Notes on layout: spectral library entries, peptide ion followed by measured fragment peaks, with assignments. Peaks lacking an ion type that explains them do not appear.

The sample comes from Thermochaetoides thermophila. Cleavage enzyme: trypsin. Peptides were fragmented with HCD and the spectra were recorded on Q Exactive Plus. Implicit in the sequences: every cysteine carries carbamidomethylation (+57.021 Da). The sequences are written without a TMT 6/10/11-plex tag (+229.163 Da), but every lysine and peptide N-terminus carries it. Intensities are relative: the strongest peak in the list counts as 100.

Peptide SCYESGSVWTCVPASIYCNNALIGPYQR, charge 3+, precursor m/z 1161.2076
133.042 | 6 [imm. C(cam)]
136.075 | 3 [imm. Y]
141.102 | 3 [PA-CO internal]
159.091 | 44 [imm. W]
169.097 | 7 [PA internal]
175.118 | 7 [y_1]
238.118 | 11 [PAS-H2O internal]
256.128 | 11 [PAS internal]
262.084 | 4 [TC internal]
270.122 | 3 [WT-H2O internal]
286.151 | 4 [y_2-NH3]
288.133 | 4 [WT internal]
303.177 | 3 [y_2]
317.201 | 4 [b_1]
324.101 | 3 [CY internal]
369.212 | 6 [PASI internal]
389.122 | 2 [CNN internal]
389.180 | 2 [PYQ internal]
430.154 | 4 [WTC-H2O internal]
446.204 | 3 [GPYQ internal]
448.163 | 3 [WTC internal]
460.161 | 4 [CNNA internal]
477.233 | 5 [b_2]
532.276 | 3 [PASIY internal]
552.187 | 2 [YCNN internal]
563.292 | 15 [y_4]
603.286 | 9 [y_5-NH3]
620.314 | 100 [y_5]
640.295 | 8 [b_3]
716.373 | 3 [y_6-NH3]
733.398 | 31 [y_6]
769.337 | 22 [b_4]
846.482 | 20 [y_7]
856.369 | 7 [b_5]
895.383 | 3 [b_6-H2O]
913.390 | 10 [b_6]
917.515 | 11 [y_8]
918.955 | 4 [y_16++]
972.429 | 5 [a_7]
982.409 | 24 [b_7-H2O]
1000.423 | 42 [b_7]
1031.561 | 6 [y_9]
1071.493 | 8 [a_8]
1081.479 | 21 [b_8-H2O]
1099.489 | 79 [b_8]
1145.606 | 11 [y_10]
1257.570 | 4 [a_9]
1285.576 | 15 [b_9]
1305.634 | 18 [y_11]
1368.609 | 3 [b_10-H2O]
1369.606 | 4 [b_10-H2O M+1]
1386.621 | 7 [b_10]
1468.697 | 22 [y_12]
1518.650 | 4 [a_11]
1528.632 | 3 [b_11-H2O]
1546.643 | 9 [b_11]
1581.774 | 5 [y_13]
1645.710 | 11 [b_12]
1668.819 | 4 [y_14]
1669.836 | 5 [y_14 M+1]
1739.851 | 2 [y_15]
1819.866 | 3 [y_16-NH3]
1836.898 | 18 [y_16]
1837.906 | 23 [y_16 M+1]
Chance of being right: 0.99

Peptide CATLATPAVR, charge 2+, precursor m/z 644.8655
141.102 | 6 [PA-CO internal]
158.092 | 10 [y_1-NH3]
169.097 | 15 [PA internal]
175.119 | 95 [y_1]
230.170 | 68 [cleaved tag]
257.160 | 19 [y_2-NH3]
268.165 | 12 [PAV internal]
270.144 | 5 [ATP internal]
274.186 | 5 [y_2]
362.205 | 27 [a_1]
390.200 | 52 [b_1]
425.250 | 44 [y_4-NH3]
433.242 | 12 [a_2]
442.277 | 28 [y_4]
461.237 | 25 [b_2]
526.296 | 6 [y_5-NH3]
534.291 | 5 [a_3]
543.324 | 11 [y_5]
544.274 | 5 [b_3-H2O]
562.285 | 40 [b_3]
614.361 | 23 [y_6]
635.860 | 32 [p-H2O++]
657.355 | 6 [b_4-H2O]
675.370 | 46 [b_4]
718.411 | 4 [a_5]
727.445 | 21 [y_7]
746.406 | 83 [b_5]
819.461 | 9 [a_6]
828.493 | 37 [y_8]
829.439 | 15 [b_6-H2O]
847.454 | 100 [b_6]
899.530 | 57 [y_9]
987.554 | 5 [a_8]
1015.543 | 35 [b_8]
1086.613 | 4 [a_9]
1114.608 | 23 [b_9]
Chance of being right: 0.99

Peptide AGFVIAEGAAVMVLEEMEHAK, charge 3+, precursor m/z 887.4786
110.071 | 18 [imm. H]
230.169 | 45 [cleaved tag]
258.107 | 20 [AEG internal]
292.689 | 15 [y_3++]
357.211 | 16 [y_4++]
376.274 | 97 [y_1]
422.728 | 15 [y_5++]
447.310 | 67 [y_2]
487.252 | 17 [y_6++]
551.771 | 14 [y_7++]
584.370 | 85 [y_3]
604.366 | 47 [b_4]
713.410 | 77 [y_4]
717.451 | 96 [b_5]
788.486 | 49 [b_6]
844.453 | 53 [y_5]
917.526 | 34 [b_7]
955.477 | 16 [y_6-H2O]
973.501 | 58 [y_6]
1045.585 | 50 [b_9]
1084.521 | 27 [y_7-H2O]
1102.539 | 100 [y_7]
1116.618 | 87 [b_10]
1215.636 | 74 [y_8]
1314.690 | 35 [y_9]
1346.722 | 36 [b_12]
1445.741 | 36 [y_10]
Chance of being right: 0.99

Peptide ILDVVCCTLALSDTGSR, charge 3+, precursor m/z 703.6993
133.043 | 34 [imm. C(cam)]
157.133 | 2 [LA-CO internal]
175.119 | 9 [y_1]
185.128 | 3 [LA internal]
187.143 | 3 [TL-CO internal]
215.138 | 3 [TL internal]
230.170 | 7 [cleaved tag]
260.106 | 2 [VC internal]
262.085 | 2 [CT internal]
319.172 | 4 [y_3]
321.068 | 2 [CC internal]
343.253 | 4 [b_1]
403.191 | 3 [y_4-NH3]
404.105 | 3 [CCT-H2O internal]
420.219 | 33 [y_4]
422.115 | 4 [CCT internal]
456.336 | 5 [b_2]
535.245 | 12 [y_5]
571.364 | 34 [b_3]
604.267 | 2 [y_6-H2O]
622.278 | 42 [y_6]
642.438 | 3 [a_4]
670.433 | 76 [b_4]
717.351 | 3 [y_7-H2O]
735.362 | 44 [y_7]
741.507 | 3 [a_5]
769.500 | 100 [b_5]
806.399 | 73 [y_8]
901.539 | 3 [a_6]
919.482 | 29 [y_9]
929.531 | 20 [b_6]
1020.529 | 15 [y_10]
1071.542 | 3 [b_7-H2O]
1089.564 | 5 [b_7]
1172.594 | 12 [b_8-H2O]
1180.560 | 10 [y_11]
1190.608 | 8 [b_8]
1340.586 | 6 [y_12]
Chance of being right: 0.99